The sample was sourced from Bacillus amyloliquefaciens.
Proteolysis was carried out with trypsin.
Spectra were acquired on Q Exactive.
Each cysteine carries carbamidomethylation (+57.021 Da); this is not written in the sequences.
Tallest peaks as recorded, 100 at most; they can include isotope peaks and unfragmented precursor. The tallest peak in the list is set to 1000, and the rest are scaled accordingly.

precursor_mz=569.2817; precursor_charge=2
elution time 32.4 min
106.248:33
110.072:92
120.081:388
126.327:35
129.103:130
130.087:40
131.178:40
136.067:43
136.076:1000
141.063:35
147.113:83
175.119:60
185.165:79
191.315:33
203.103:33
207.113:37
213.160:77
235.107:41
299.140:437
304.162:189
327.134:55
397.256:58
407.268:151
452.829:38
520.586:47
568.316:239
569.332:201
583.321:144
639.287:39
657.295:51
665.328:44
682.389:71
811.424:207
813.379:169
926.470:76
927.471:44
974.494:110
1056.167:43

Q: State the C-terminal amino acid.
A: K (lysine).

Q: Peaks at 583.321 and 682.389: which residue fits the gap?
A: The match is valine (V): gap 99.068, residue mass 99.068.

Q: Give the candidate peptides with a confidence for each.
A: YYEVGEHLK
Est. probability: 99%

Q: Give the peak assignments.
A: 110.072 -> immonium H; 129.103 -> y1-H2O; 130.087 -> y1-NH3; 136.076 -> immonium Y; 147.113 -> y1; 299.140 -> a2; 327.134 -> b2; 397.256 -> y3; 583.321 -> y5; 682.389 -> y6; 811.424 -> y7; 974.494 -> y8

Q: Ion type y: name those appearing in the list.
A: y1, y3, y5, y6, y7 and y8.